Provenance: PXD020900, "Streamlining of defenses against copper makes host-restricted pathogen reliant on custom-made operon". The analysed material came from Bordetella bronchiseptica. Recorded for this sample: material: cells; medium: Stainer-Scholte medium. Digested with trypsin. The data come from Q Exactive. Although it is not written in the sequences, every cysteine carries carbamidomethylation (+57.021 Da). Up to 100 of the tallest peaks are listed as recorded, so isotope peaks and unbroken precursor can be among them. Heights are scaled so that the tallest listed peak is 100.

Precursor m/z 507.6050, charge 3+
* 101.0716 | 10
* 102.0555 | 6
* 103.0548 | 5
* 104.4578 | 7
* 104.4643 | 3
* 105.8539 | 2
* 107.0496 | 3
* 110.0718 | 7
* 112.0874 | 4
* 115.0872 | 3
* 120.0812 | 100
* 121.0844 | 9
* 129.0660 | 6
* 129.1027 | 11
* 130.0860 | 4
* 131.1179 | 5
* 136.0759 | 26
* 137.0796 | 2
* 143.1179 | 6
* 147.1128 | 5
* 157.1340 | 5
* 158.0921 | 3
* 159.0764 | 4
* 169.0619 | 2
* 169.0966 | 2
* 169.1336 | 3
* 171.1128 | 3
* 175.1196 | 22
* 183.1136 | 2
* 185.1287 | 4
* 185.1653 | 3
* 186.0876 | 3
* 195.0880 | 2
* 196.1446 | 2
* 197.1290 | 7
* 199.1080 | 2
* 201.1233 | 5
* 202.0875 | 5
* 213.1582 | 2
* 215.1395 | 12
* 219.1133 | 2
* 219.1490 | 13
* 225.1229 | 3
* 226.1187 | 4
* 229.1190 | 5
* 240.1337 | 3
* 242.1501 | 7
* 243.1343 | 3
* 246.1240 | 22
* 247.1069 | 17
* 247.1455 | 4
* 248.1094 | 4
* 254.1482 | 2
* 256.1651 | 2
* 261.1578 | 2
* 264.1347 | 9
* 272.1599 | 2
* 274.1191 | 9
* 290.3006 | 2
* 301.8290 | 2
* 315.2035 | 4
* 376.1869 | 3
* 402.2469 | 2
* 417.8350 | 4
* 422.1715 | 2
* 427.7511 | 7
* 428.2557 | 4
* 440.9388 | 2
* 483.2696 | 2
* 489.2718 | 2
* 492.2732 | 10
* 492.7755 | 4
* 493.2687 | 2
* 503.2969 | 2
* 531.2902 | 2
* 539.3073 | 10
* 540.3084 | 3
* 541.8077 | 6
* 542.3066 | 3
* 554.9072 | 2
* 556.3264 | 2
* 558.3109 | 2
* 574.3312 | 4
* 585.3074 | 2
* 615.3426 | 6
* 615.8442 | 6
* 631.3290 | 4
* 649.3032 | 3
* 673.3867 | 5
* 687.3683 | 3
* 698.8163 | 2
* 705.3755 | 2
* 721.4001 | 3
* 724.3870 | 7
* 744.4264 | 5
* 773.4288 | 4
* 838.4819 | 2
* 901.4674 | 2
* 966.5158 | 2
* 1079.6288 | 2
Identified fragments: a1 = 101.0716; immonium E = 102.0555; immonium R-NH3 = 112.0874; immonium F = 120.0812; immonium F iso1 = 121.0844; immonium Y = 136.0759; immonium Y iso1 = 137.0796; internal IG-CO = 143.1179; y1-NH3 = 158.0921; internal IG = 171.1128; y1 = 175.1196; internal GQ = 186.0876; internal VE-CO = 201.1233; internal EI-CO = 215.1395; internal FV-CO = 219.1490; internal EI-H2O = 225.1229; internal QP = 226.1187; internal VE = 229.1190; internal EI = 243.1343; internal FV = 247.1455; a2 = 264.1347; b2-H2O = 274.1191; internal FVE = 376.1869; b3-NH3 = 422.1715; y7++ = 427.7511; y7++ iso1 = 428.2557; y8-H2O++ = 483.2696; internal FVEI = 489.2718; y8++ = 492.2732; y8++ iso1 = 492.7755; y4-NH3 = 539.3073; y4-NH3 iso1 = 540.3084; y9++ = 541.8077; y9++ iso1 = 542.3066; y4 = 556.3264; y10++ = 615.3426; y10++ iso1 = 615.8442; b5-H2O = 649.3032; y6-NH3 = 724.3870; y8-NH3 = 966.5158
Rank 1: QYFVEIGQPQRR
P(correct): 0.99
Close rivals: n/a
Modifications: none; Formula: C68H105N21O19; Precursor mass error: +2.4 ppm; Explained intensity: 59%; Bond coverage: 6 of 11; Source protein: Aminotransferase, class III (L490_3054, A0ABR4RB71); Location: 114-125; Organism: Bordetella bronchiseptica; Measured neutral mass: 1519.793 Da